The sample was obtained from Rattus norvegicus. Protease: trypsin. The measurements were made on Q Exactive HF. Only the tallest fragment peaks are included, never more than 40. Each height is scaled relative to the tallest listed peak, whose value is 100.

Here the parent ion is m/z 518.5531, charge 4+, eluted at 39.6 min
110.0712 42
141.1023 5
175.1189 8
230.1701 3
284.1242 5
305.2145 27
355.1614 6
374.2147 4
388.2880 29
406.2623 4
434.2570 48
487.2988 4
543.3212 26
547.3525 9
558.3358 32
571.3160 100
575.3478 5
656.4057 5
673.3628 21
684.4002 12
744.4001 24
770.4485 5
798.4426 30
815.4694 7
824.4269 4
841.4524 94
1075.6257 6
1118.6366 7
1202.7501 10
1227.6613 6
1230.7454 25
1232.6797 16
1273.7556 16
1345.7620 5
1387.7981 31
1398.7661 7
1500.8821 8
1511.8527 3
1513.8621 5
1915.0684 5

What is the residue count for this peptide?
The peptide has 13 residues.

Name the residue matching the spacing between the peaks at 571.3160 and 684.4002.
The interval measures 113.0842 and matches leucine or isoleucine (L/I), residue mass 113.0841.

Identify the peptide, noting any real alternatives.
[+304.2071]-EHINK[+304.2071]PADAIQAR
How sure: firm, 99%

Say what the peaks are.
175.1189 [y1], 374.2147 [y3], 487.2988 [y4], 558.3358 [y5], 673.3628 [y6], 744.4001 [y7], 841.4524 [y8], 1273.7556 [y9], 1387.7981 [y10], 1500.8821 [y11], 434.2570 [b1], 571.3160 [b2], 684.4002 [b3], 798.4426 [b4], 1230.7454 [b5], 1513.8621 [b8], 824.4269 [y8-NH3], 406.2623 [a1], 543.3212 [a2], 656.4057 [a3], 770.4485 [a4], 1202.7501 [a5], 284.1242 [internal-PAD], 355.1614 [internal-PADA], 547.3525 [internal-NK[+304.2071]], 110.0712 [H immonium], 305.2145 [tag ion]

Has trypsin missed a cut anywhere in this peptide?
None.